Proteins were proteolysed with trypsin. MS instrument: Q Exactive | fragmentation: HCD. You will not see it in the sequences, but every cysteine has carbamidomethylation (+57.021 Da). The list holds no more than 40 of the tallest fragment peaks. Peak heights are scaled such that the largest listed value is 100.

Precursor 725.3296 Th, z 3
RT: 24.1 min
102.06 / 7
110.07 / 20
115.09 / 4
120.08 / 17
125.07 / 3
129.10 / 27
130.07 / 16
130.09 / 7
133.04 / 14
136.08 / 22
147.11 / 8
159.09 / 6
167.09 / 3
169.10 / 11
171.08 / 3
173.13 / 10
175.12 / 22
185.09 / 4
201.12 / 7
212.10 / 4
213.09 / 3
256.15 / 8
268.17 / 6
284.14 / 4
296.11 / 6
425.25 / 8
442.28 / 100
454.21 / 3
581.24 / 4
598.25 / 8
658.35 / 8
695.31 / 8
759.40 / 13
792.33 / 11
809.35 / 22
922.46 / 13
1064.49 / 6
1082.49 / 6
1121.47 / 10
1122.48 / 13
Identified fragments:
* 442.28 = y4
* 175.12 = y1
* 136.08 = Imm-Y
* 809.35 = b8
* 133.04 = Imm-C(cam)
* 922.46 = y8
* 759.40 = y7
* 169.10 = int PA
* 792.33 = b8-NH3
* 598.25 = b5
* 658.35 = y6
* 256.15 = int PW-CO
* 695.31 = b6
* 425.25 = y4-NH3
* 159.09 = Imm-W
* 1064.49 = y9-H2O
* 1082.49 = y9
* 268.17 = int PAV
* 185.09 = int PD-CO
* 581.24 = b5-NH3
* 212.10 = b2
* 284.14 = int PW
* 213.09 = int PD
Candidate: NPDRDPGGPWCYTTDPAVR (confidence 0.99)
PTMs: only the fixed ones; Calculated monoisotopic mass: 2172.9647 Da; Matched intensity: 66%; Cleavages seen: 10 of 18; Order not fixed by the main ion series: N1-P2, D3-D5, P9-W10, T14-D15, P16-V18